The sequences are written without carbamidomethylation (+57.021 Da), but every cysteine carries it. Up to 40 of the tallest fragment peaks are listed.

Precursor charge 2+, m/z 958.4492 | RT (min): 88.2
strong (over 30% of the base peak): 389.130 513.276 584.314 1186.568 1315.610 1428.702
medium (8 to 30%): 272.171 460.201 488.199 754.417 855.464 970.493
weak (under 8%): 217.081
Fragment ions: b2 at 217.081, y2 at 272.171, b4 at 389.130, a5 at 460.201, b5 at 488.199, y5 at 513.276, y6 at 584.314, y8 at 754.417, y9 at 855.464, y10 at 970.493, y12 at 1186.568, y13 at 1315.610, y14 at 1428.702
Putative peptide: DTDGVLETDDTGIAPGSPR, probability 0.99
Modifications: none
Molecular formula: C78H126N22O34
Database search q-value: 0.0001
From protein: Receptor-type tyrosine-protein phosphatase zeta (Ptprz1, B9EKR1)
Protein positions: 1574-1592
Organism: Mus musculus
Neutral mass: 1914.884 Da

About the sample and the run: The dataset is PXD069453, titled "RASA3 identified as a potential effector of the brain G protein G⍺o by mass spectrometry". Sample organism: Mus musculus. Enzymatic digestion was performed using trypsin. Data acquired on Q Exactive Plus.